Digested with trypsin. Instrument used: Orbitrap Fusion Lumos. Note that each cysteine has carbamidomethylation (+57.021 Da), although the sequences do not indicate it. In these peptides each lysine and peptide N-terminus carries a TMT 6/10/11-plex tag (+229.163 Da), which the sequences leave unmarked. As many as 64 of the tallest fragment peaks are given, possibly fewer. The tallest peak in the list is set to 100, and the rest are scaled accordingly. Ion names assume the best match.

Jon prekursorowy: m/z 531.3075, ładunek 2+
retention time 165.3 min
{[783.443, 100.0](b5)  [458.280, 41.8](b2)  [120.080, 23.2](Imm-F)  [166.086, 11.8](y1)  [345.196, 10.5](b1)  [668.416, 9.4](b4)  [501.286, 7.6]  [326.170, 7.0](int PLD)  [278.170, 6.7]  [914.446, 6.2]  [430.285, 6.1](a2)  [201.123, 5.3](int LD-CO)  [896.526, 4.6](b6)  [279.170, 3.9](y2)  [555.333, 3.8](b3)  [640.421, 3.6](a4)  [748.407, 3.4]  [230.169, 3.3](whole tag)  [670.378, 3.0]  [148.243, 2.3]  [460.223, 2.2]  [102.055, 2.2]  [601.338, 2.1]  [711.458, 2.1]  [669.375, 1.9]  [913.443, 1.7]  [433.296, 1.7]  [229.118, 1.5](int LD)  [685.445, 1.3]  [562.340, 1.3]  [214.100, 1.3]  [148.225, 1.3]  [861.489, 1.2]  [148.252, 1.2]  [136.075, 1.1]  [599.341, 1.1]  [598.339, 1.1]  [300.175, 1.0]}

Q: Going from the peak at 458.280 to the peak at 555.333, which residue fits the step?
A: Peak-to-peak difference 97.053; matches proline (P), residue mass 97.053.

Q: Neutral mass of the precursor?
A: Multiplying (m/z − 1.00728) by 2 gives a neutral mass of 1060.600 Da.

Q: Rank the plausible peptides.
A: DLPLDLF, probability 99%

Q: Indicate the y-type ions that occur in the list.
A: y1 and y2.